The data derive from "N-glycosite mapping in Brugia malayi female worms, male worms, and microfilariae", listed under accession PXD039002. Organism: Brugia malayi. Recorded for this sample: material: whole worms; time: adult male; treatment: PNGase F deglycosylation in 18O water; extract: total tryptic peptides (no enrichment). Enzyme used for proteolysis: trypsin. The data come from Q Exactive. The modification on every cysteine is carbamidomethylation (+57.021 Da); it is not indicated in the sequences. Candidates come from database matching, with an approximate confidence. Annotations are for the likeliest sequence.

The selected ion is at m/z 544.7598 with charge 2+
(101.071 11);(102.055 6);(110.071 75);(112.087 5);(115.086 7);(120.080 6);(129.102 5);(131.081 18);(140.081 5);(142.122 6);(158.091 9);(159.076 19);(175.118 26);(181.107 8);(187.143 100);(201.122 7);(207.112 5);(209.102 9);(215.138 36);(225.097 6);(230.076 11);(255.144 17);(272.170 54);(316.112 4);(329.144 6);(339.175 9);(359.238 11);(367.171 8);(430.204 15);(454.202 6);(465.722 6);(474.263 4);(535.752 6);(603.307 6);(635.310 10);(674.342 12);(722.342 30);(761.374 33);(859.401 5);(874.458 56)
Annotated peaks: 102.055 Imm-E, 110.071 Imm-H, 112.087 Imm-R-NH3, 120.080 Imm-F, 131.081 a2, 158.091 y1-NH3, 159.076 b2, 175.118 y1, 181.107 int AH-CO, 209.102 int AH, 225.097 int HS, 255.144 y2-NH3, 272.170 y2, 339.175 a4, 367.171 b4, 430.204 y7 2+, 454.202 b5, 465.722 y8 2+, 535.752 p-H2O 2+, 635.310 y5, 722.342 y6, 859.401 y7
Proposed peptide: SAAHSFSEPR
Confidence: 0.99
Not ruled out: n/a
Modifications: none; Monoisotopic mass: 1087.5047 Da; Species: Brugia malayi; Order not shown by the fragments: S1-A2, F6-E8